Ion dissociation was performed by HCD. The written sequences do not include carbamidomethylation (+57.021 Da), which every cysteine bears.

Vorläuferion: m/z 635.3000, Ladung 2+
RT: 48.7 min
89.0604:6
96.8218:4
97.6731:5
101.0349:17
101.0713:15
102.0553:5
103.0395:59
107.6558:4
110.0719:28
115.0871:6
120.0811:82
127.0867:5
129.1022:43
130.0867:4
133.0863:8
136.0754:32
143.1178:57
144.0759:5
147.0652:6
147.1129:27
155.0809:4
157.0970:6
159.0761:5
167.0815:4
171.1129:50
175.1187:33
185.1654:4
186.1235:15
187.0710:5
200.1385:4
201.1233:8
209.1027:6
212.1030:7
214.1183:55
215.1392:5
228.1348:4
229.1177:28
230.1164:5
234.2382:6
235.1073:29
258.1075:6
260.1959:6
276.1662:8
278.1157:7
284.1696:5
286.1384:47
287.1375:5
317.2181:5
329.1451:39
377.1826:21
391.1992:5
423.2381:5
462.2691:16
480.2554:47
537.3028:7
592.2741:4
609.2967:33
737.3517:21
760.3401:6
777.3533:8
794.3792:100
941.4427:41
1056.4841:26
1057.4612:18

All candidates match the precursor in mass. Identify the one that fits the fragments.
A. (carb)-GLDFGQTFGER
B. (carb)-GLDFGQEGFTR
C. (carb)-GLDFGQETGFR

B. Series b and y, matched ions: 9 for A, 12 for B and 10 for C.

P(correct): 0.90
Assignments: y7 = 794.38 | immonium F = 120.08 | b2 = 214.12 | y4 = 480.26 | y8 = 941.44 | b3 = 329.15 | y1 = 175.12 | y5 = 609.30 | internal-LD = 229.12 | y9 = 1056.48 | y6 = 737.35 | b1 = 101.03 | a2 = 186.12 | immonium Q = 101.07 | internal-LD-CO = 201.12 | y7-NH3 = 777.35 | y2 = 276.17 | internal-QE = 258.11 | internal-EG-CO = 159.08 | y3 = 423.24 | internal-EG = 187.07 | immonium E = 102.06 | y5-NH3 = 592.27